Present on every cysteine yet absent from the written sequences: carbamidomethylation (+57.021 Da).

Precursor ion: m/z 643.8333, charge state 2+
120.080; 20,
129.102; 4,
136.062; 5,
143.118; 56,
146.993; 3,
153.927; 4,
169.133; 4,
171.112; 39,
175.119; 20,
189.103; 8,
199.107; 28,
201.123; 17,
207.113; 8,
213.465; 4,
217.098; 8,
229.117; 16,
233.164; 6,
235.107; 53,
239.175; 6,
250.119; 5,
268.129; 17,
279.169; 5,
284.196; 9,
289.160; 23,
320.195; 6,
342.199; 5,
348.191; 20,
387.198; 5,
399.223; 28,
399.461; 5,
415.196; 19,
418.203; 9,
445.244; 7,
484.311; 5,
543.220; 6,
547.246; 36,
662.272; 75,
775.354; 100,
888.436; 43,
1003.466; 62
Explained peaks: {"y1 +R": 175.119, "y2 +N": 289.160, "y3 +E": 418.203, "y4 +E": 547.246, "y5 +D": 662.272, "y6 +L": 775.354, "y7 +I": 888.436, "y8 +D": 1003.466, "b2 +GI": 171.112, "b3 +L": 284.196, "b4 +D": 399.223, "a2": 143.118, "internal LD-CO": 201.123, "internal LD": 229.117, "internal ILD": 342.199}
Peptide call: GILDILDEENR - firm, 99%
Formula: C54H91N15O21
Error: +0.5 ppm
Matched intensity: 67%
Neutral mass: 1285.652 Da
Specificity: one end was not made by the enzyme
Residues whose order the peaks leave open: G1-I2

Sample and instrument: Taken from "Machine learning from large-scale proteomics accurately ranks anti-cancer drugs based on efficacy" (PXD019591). The sample was obtained from Homo sapiens. The sample: material: cancer cell line. Enzyme used for proteolysis: trypsin. Instrument for these spectra: Q Exactive Plus.